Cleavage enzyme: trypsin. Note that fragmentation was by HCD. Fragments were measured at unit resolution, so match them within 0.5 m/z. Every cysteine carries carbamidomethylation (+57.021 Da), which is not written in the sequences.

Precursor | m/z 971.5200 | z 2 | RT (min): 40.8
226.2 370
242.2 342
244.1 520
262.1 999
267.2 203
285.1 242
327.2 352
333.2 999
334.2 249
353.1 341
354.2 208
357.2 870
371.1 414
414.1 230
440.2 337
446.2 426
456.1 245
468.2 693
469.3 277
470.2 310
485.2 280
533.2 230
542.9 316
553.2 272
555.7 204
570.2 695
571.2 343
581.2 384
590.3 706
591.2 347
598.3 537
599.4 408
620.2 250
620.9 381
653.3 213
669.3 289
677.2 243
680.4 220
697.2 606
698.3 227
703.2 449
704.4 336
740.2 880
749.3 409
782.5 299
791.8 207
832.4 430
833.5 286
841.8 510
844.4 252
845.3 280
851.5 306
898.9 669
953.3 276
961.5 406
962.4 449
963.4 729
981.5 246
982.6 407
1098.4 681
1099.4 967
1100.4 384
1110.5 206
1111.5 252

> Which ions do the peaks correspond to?
y(2) +DK at 262.1 | y(3) +A at 333.2 | y(4) +L at 446.2 | y(5) +S at 533.2 | y(6) +G at 590.3 | y(8) +EL at 832.4 | y(9) +E at 961.5 | y(10) +H at 1098.4 | b(2) +KL at 242.2 | b(3) +E at 371.1 | b(4) +N at 485.2 | b(5) +I at 598.3 | b(7) +VF at 844.4 | b(8) +H at 981.5 | b(9) +E at 1110.5 | b(4)-NH3 at 468.2 | b(6)-NH3 at 680.4 | prec-H2O^2+ at 962.4 | b(4)-NH3 13C at 469.3 | y(6) 13C at 591.2 | y(8) 13C at 833.5

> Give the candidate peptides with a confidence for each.
KLENIVFHEELGSLADK
P(correct): 99%
Next best: n/a

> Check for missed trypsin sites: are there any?
1 (after K1).